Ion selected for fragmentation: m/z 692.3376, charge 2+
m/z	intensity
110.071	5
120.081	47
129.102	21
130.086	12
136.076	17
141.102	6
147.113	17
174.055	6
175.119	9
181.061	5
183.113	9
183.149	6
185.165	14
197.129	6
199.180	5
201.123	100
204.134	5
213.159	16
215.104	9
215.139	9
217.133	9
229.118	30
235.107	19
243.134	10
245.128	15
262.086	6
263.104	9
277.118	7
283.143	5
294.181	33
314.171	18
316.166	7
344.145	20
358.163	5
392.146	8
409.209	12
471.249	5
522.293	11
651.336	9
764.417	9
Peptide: DLDFEIEIDFK (0.99)
PTMs: none; Molecular formula: C64H94N12O22; Error: +0.1 ppm; Intensity explained: 68%; Residues whose order the peaks leave open: D1-L2, F4-E5
Annotated peaks:
y(1): 147.113
y(2): 294.181
y(3): 409.209
y(4): 522.293
y(5): 651.336
y(6): 764.417
b(2): 229.118
b(3): 344.145
y(1)-H2O: 129.102
y(1)-NH3: 130.086
a(2): 201.123
int(EI-CO): 215.139
int(DF-CO): 235.107
int(EI): 243.134
int(DF): 263.104
int(FE): 277.118
int(EID): 358.163
int(DFE): 392.146
immonium F: 120.081

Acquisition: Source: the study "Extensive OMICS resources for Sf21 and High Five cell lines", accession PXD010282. Species listed for the study: Spodoptera frugiperda and Trichoplusia ni. Sample details: strain: Sf21; material: cells; extract: tryptic peptides, high pH reversed-phase prefractionated; method: MaxQuant Andromeda peak list, HCD FTMS. Protein cleavage by trypsin. The software merged each recognised isotope cluster into one peak at charge 1.